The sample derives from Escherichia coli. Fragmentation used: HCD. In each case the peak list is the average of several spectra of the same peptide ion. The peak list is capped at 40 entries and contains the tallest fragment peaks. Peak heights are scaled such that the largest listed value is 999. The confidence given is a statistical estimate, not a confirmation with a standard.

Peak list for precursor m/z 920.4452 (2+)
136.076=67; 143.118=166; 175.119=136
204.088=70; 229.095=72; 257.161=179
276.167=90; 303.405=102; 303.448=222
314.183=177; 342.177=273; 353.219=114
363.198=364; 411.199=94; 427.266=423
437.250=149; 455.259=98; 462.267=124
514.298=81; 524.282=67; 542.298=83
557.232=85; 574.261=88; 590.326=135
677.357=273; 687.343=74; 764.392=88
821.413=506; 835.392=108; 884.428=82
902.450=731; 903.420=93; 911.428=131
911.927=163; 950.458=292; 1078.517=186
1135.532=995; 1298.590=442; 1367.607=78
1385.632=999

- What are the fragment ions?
  y1 +R = 175.12; y2 +T = 276.17; y3 +S = 363.20; y4 +V = 462.27; y6 +GA = 590.33; y7 +S = 677.36; y8 +S = 764.39; y9 +G = 821.41; y10 +E = 950.46; y11 +Q = 1078.52; y12 +G = 1135.53; y13 +Y = 1298.59; y14 +S = 1385.63; y18²⁺ = 835.39; b5 = 342.18; b6 +I = 455.26; b7 +S = 542.30; y14-H2O = 1367.61; b6-H2O = 437.25; b7-H2O = 524.28; b8-H2O = 687.34; a2 = 143.12; a5 = 314.18; a6 = 427.27; a7 = 514.30; precursor-NH3²⁺ = 911.93; imm Y = 136.08

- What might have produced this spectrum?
  GIGGGISYGQEGSSGAVSTR - confident

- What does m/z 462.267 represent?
  It is y4 at m/z 462.267: the last 4 residues (VSTR), charge 1+.

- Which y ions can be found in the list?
  y1, y2, y3, y4, y6, y7, y8, y9, y10, y11, y12, y13, y14 and y18.

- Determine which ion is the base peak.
  The signal at m/z 1385.632 corresponds to y14, namely the last 14 residues (SYGQEGSSGAVSTR), charge 1+.